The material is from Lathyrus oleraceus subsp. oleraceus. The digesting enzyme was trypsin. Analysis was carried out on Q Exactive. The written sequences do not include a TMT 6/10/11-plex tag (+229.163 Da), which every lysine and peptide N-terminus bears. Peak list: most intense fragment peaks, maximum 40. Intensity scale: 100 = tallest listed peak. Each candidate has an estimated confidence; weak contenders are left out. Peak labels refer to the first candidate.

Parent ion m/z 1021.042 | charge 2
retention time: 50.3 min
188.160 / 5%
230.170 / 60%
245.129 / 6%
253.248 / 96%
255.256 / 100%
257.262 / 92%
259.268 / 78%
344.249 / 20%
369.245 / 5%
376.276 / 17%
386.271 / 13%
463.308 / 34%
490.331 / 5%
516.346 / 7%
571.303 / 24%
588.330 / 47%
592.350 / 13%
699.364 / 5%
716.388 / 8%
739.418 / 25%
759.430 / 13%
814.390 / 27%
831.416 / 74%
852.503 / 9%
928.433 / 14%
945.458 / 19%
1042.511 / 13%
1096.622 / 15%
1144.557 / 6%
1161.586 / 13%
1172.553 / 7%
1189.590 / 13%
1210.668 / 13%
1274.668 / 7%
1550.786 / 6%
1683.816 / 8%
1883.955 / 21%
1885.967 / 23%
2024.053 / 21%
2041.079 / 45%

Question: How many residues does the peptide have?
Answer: Residues: 13.

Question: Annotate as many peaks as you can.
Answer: y1 +K at 376.28, y2 +S at 463.31, y3 +E at 592.35, y4 +F at 739.42, y5 +I at 852.50, y7 +PF at 1096.62, y8 +N at 1210.67, b1 +R at 386.27, b3 +SD at 588.33, b4 +Q at 716.39, b5 +D at 831.42, b6 +N at 945.46, b7 +P at 1042.51, b8 +F at 1189.59, b3-NH3 at 571.30, b4-NH3 at 699.36, b5-NH3 at 814.39, b6-NH3 at 928.43, b8-NH3 at 1172.55, a8 at 1161.59, precursor at 2041.08, tag ion at 230.17

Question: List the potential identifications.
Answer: RSDQDNPFIFESK
ID confidence: almost certain

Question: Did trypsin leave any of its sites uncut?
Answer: 1 altogether: after R1.

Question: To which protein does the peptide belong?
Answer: Cupin type-1 domain-containing protein (KIW84_050650, A0A9D5AEW2, Pisum sativum), residues 29 to 41; it is shared, with other genes numbering 3.

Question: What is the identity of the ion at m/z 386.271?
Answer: m/z 386.271 is due to b1, that is, the first residue (R), charge 1+.

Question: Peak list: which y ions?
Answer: y1, y2, y3, y4, y5, y7 and y8.